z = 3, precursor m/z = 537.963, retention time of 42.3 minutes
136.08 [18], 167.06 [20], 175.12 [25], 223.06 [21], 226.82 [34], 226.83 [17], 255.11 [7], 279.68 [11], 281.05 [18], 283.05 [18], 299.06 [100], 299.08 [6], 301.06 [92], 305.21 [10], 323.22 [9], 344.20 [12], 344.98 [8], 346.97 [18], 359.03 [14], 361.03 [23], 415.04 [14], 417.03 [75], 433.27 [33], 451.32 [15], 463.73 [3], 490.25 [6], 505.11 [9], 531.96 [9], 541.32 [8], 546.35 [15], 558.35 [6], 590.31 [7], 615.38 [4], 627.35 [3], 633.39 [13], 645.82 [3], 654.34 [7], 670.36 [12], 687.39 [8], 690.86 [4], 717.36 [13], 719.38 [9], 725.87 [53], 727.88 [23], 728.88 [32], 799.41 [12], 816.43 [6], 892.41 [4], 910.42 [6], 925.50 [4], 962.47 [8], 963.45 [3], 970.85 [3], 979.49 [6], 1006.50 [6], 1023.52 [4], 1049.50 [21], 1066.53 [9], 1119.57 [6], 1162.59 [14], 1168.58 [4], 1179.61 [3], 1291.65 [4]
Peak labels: y1 175.12 | y4 558.35 | y4^2 279.68 | y5 687.39 | y5^2 344.20 | y6 816.43 | y7 979.49 | y7^2 490.25 | y8 1066.53 | y9 1179.61 | y9^2 590.31 | b1 433.27 | b2 546.35 | b3 633.39 | b5 925.50 | b7 1168.58 | b9^2 719.38 | y4-17 541.32 | y5-17 670.36 | y6-17 799.41 | y7-17 962.47 | y8-17 1049.50 | y9-17 1162.59 | b3-18 615.38 | p-18^3 531.96 | Y immonium 136.08 | tag ion 305.21
Putative IDs:
  (tmtpro)-QISYEENIRR: near certain
Formula: C63[13C]7H115N19[15N]2O22 | Theoretical neutral mass: 1610.8701 Da | Share of listed intensity explained: 30% | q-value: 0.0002

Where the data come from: Proteolytic enzyme: trypsin. Instrument: Orbitrap Fusion Lumos.